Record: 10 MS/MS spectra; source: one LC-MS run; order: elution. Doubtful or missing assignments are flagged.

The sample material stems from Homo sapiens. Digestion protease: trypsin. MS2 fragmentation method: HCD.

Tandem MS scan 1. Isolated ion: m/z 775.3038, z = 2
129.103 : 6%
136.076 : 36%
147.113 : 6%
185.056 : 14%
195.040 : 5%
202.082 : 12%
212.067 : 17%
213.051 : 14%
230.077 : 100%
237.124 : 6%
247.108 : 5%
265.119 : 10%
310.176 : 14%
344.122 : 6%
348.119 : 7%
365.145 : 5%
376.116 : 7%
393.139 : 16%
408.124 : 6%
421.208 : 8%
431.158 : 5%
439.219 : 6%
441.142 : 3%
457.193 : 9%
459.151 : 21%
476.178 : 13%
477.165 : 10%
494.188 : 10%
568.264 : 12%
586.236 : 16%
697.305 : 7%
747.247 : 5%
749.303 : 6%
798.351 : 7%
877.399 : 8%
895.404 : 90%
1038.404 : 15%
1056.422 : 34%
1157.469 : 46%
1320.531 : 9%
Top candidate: DNYTC[+57.0215]PTEEEYK picked at isotope +1, 90%
Fragment assignments: b2 (230.077), y7 (895.404), immonium Y (136.076), b2-H2O (212.067), int PTEEE (586.236), b3 (393.139), y8-NH3 (1038.404), y2 (310.176), b2-NH3 (213.051), b4-H2O (476.178), a2 (202.082), y4 (568.264), b4-NH3 (477.165), b4 (494.188), int YT (265.119), int PTEE (457.193), y7-H2O (877.399), y3-H2O (421.208), y6 (798.351), y5 (697.305), b3-NH3 (376.116), int PTEEEY (749.303), int YT-CO (237.124), y1-H2O (129.103), y3 (439.219), y1 (147.113), a3 (365.145), int YT-H2O (247.108)

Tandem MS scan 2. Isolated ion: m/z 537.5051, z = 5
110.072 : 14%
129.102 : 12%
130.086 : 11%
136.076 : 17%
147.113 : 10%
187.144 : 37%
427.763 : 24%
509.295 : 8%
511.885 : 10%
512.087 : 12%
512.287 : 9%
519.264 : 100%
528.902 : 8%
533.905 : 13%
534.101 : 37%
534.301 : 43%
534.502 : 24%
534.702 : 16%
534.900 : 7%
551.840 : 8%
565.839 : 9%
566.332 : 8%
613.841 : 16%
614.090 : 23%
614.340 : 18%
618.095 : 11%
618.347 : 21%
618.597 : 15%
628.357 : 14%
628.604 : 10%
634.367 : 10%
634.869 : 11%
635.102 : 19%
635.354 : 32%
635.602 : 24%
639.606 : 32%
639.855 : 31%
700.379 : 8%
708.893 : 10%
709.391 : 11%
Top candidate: TIVIRRDYLHYIRKYNRFEK, 90%
Fragment assignments: prec-NH3^5+ 13C (534.301), prec-NH3^5+ (534.101), a2 (187.144), prec-NH3^5+ 13C2 (534.502), b7^2+ (427.763), immonium Y (136.076), prec-NH3^5+ 13C3 (534.702), immonium H (110.072), prec-H2O^5+ (533.905), y1-H2O (129.102), y10^2+ 13C (709.391), y1-NH3 (130.086), b10^2+ 13C (634.869), b10^2+ (634.367), y10^2+ (708.893), y1 (147.113), b9^2+ (565.839), y10-NH3^2+ (700.379), b8^2+ (509.295)

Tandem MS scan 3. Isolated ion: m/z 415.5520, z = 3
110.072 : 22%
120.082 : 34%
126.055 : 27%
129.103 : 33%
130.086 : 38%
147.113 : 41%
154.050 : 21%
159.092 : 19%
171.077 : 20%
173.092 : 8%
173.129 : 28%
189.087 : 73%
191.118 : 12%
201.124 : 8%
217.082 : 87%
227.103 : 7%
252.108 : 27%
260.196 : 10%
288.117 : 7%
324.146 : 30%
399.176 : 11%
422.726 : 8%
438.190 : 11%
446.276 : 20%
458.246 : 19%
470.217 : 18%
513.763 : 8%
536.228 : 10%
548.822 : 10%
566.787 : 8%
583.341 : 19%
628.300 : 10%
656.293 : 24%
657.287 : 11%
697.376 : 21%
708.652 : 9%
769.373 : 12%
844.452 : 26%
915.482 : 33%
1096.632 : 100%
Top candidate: LSQ[+0.9840]AFNHWLK, 98%
Fragment assignments: y1 (147.113), y1-NH3 (130.086), immonium F (120.082), y1-H2O (129.103), y7 (915.482), a2 (173.129), y6 (844.452), immonium H (110.072), y5 (697.376), y3 (446.276), immonium W (159.092), y7^2+ (458.246), y4 (583.341), int AFNH (470.217), int NHW (438.190), int FNH (399.176), y2 (260.196), y6^2+ (422.726), b2 (201.124), int SQ[+0.9840]A (288.117)

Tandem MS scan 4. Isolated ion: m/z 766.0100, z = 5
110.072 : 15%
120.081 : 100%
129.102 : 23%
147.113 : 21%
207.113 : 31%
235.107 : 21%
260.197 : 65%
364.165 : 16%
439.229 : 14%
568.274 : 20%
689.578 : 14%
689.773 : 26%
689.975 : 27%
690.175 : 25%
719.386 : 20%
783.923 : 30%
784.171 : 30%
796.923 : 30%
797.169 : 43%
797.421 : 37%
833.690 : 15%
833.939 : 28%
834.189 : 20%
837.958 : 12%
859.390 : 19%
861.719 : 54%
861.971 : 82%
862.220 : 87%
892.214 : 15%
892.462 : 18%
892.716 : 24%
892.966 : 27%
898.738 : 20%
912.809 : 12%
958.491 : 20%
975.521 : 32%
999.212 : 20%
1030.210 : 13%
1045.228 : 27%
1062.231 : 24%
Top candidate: FSFPTIHAIWSRPESTQVQNILRQRTENIDIK picked at isotope +1, 55%
Fragment assignments: immonium F (120.081), y14-H2O^2+ (861.971), y2 (260.197), y24^3+ (975.521), a2 (207.113), y29^5+ 13C2 (689.975), y29^5+ 13C (689.773), y29^5+ 13C3 (690.175), y1-H2O (129.102), b2 (235.107), y1 (147.113), y25^3+ (999.212), y18^3+ (719.386), b3-H2O (364.165), immonium H (110.072), y29^5+ (689.578)

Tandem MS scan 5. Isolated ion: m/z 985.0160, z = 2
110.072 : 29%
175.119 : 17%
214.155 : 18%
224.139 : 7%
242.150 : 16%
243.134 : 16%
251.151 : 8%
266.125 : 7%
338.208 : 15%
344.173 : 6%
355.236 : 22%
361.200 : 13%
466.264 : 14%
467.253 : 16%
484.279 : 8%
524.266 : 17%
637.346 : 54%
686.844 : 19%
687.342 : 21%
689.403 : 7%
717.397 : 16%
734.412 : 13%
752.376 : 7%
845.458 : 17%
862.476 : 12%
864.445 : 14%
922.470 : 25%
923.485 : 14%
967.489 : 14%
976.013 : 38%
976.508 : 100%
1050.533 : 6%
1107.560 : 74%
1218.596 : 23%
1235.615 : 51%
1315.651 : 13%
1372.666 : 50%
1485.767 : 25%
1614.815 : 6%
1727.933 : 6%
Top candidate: QLLELHQGQGLDIYWR, 99%
Fragment assignments: prec-NH3^2+ (976.508), y9 (1107.560), y4 (637.346), y10 (1235.615), y11 (1372.666), prec-H2O^2+ (976.013), immonium H (110.072), y7 (922.470), y12 (1485.767), y10-NH3 (1218.596), b3 (355.236), y11^2+ 13C (687.342), y11^2+ (686.844), a2 (214.155), b7-NH3 (845.458), y3 (524.266), y1 (175.119), b2 (242.150), b6-NH3 (717.397), int LE (243.134), b4-NH3 (467.253), b3-NH3 (338.208), b4-H2O (466.264), y14^2+ (864.445), y2 (361.200), b12-NH3 (1315.651), b6 (734.412), b7 (862.476), b4 (484.279), int LH (251.151), b2-H2O (224.139), int HQ (266.125), y5 (752.376), y8 (1050.533), y2-NH3 (344.173), y13 (1614.815)

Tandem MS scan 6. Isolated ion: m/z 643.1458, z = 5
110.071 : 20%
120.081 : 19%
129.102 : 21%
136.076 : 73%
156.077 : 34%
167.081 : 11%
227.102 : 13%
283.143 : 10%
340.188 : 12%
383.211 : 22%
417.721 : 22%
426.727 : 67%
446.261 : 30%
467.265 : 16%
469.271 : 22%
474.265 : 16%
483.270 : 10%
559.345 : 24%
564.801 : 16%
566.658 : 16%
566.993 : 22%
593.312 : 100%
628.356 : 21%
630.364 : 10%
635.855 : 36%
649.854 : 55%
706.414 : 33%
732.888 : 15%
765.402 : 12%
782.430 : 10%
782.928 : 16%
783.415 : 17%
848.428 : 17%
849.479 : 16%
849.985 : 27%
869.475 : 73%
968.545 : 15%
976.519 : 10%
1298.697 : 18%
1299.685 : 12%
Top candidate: RGFPVAHSIYGIPSVINSANYVYFLGLEK, 90%
Fragment assignments: b11^2+ (593.312), immonium Y (136.076), y7 (869.475), b8^2+ (426.727), b12^2+ (649.854), y6 (706.414), y4 (446.261), y5 (559.345), b8-H2O^2+ (417.721), b7^2+ (383.211), y1-H2O (129.102), b6 (628.356), immonium H (110.071), immonium F (120.081), b12 (1298.697), b9-H2O^2+ (474.265), b10^2+ (564.801), b15-H2O^2+ 13C (782.928), y8 (968.545), b14-H2O^2+ (732.888), b9^2+ (483.270), b15-H2O^2+ (782.430)

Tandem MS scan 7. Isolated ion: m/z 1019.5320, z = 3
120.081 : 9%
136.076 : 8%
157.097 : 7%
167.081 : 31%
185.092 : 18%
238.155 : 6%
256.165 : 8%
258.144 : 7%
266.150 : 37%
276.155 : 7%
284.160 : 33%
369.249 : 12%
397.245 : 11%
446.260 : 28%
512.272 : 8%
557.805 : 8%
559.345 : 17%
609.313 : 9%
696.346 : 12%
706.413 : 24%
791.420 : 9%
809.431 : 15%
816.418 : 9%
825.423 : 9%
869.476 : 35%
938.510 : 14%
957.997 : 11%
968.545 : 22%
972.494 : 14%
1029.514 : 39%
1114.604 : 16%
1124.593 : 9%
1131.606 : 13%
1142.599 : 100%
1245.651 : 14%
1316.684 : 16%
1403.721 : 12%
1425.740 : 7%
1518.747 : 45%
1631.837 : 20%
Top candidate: GFPVAHSIYGIPSVIN[+0.9840]SANYVYFLGLEK, 99%
Fragment assignments: b11 (1142.599), y13 (1518.747), b10 (1029.514), int PSV-H2O (266.150), y7 (869.476), int PSV (284.160), int PS-H2O (167.081), y4 (446.260), y6 (706.413), y8 (968.545), y14 (1631.837), int PS (185.092), y5 (559.345), a11 (1114.604), y11 (1316.684), b8 (809.431), b9 (972.494), y10 (1245.651), y9 (1131.606), b7 (696.346), y12 (1403.721), int IPSV (397.245), y17^2+ (957.997), immonium F (120.081), y14^2+ (816.418), b6 (609.313), b8-H2O (791.420), immonium Y (136.076), int PSVIN[+0.9840] (512.272), int PS-CO (157.097), b14 (1425.740), y2 (276.155), y2-H2O (258.144)

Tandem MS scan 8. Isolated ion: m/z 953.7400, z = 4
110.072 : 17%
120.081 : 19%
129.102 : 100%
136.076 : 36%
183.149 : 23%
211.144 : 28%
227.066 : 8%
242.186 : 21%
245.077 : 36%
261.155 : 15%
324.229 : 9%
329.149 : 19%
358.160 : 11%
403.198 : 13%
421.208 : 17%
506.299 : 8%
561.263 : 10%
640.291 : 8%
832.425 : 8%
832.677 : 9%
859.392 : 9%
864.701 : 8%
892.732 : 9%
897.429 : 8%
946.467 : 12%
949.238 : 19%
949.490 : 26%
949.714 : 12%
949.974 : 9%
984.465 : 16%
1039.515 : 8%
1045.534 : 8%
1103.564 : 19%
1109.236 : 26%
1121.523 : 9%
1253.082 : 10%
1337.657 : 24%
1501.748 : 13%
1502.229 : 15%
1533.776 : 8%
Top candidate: EDLKPLLNTLGLFFQIRDDYANLHSKEYSENK picked at isotope +1, 85%
Fragment assignments: y1-H2O (129.102), b2 (245.077), immonium Y (136.076), int PL (211.144), prec-NH3^4+ 13C (949.490), y28^3+ (1109.236), y22^2+ (1337.657), int PL-CO (183.149), int LK (242.186), immonium F (120.081), prec-NH3^4+ (949.238), int KEY (421.208), immonium H (110.072), y8 (984.465), y2 (261.155), int KEY-H2O (403.198), y25^2+ (1501.748), b3 (358.160), y9^2+ (561.263), y9 (1121.523), int PLL (324.229), y7 (897.429), b2-H2O (227.066), y5 (640.291)

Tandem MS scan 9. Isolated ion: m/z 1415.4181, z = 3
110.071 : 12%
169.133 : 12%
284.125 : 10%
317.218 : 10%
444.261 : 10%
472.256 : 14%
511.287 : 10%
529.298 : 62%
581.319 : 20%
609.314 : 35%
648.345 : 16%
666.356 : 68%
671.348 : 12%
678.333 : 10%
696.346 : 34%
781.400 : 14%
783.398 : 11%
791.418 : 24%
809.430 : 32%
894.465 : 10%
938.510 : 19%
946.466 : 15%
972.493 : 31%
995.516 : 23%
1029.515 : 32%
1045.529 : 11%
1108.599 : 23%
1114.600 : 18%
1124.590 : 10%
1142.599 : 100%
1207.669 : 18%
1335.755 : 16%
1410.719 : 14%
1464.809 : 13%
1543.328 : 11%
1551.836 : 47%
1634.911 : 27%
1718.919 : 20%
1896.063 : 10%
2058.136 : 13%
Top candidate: GFPVAHSIYGIPSVINSANYVYFLGLEKVLTLDHPDAVK, 90%
Fragment assignments: b11 (1142.599), y6 (666.356), y5 (529.298), y28^2+ (1551.836), b6 (609.314), b7 (696.346), b8 (809.430), b10 (1029.515), b9 (972.493), y15 (1634.911), b8-H2O (791.418), y9 (995.516), y10 (1108.599), a6 (581.319), y11 (1207.669), a11 (1114.600), y12 (1335.755), y6-H2O (648.345), b5 (472.256), y13 (1464.809), y18 (2058.136), immonium H (110.071), y28-NH3^2+ (1543.328), b7-H2O (678.333), int PDA (284.125), y8 (894.465), y3 (317.218), a5 (444.261), y5-H2O (511.287), b11-H2O (1124.590)

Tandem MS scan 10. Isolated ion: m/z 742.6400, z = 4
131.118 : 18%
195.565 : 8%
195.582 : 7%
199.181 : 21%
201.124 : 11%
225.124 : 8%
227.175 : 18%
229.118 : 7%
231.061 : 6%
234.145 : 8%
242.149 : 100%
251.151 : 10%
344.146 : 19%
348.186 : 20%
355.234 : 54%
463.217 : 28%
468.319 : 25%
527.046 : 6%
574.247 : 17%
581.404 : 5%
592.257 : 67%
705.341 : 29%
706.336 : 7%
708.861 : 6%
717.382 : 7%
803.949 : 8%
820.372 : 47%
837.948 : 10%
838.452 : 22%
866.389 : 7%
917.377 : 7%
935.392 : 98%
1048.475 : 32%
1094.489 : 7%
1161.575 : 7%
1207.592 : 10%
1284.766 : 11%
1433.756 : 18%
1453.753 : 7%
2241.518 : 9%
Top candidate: LQIIIEVTEMLHNASLLIDDIEDNSK picked at isotope +1, 85%
Fragment assignments: b2 (242.149), y8 (935.392), y5 (592.257), b3 (355.234), y7 (820.372), y9 (1048.475), y6 (705.341), y4 (463.217), b4 (468.319), b15-NH3^2+ (838.452), int II-CO (199.181), y3 (348.186), int IDD (344.146), int II (227.175), y5-H2O (574.247), int VT (201.124), b15-H2O^2+ (837.948), int LH (251.151), y2 (234.145), b2-NH3 (225.124), y8-H2O (917.377), y10 (1161.575), int EV (229.118), int DD (231.061), b5 (581.404)